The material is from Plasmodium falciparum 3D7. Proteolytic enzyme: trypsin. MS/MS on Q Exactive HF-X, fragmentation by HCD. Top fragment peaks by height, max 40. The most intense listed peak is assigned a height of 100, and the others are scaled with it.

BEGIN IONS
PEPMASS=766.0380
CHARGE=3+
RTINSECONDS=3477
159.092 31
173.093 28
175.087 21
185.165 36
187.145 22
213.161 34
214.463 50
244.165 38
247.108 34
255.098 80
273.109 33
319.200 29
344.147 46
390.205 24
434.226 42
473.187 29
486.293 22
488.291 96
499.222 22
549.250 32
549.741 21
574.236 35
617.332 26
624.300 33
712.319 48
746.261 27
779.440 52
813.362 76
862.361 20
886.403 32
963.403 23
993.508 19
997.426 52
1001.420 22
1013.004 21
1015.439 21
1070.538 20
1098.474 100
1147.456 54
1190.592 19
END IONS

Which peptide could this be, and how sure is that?
[Acetyl]-TEAENIKIEKPDFDAYNEK
Chance of being right: 0.99
Alternative assignments: n/a

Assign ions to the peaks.
255.10: b2-18, 273.11: b2, 344.15: b3, 390.21: y3, 473.19: b4, 549.74: y9^2, 624.30: y5, 886.40: y7, 1001.42: y8, 1070.54: b9, 1098.47: y9

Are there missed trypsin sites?
The number of missed sites is 1: after K7.

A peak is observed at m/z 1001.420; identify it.
The peak at m/z 1001.420 is y8: the last 8 residues (DFDAYNEK), charge 1+.

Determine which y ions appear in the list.
y3, y5, y7, y8 and y9.

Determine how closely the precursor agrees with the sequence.
The error is +0.7 ppm relative to the theoretical m/z of 766.0375.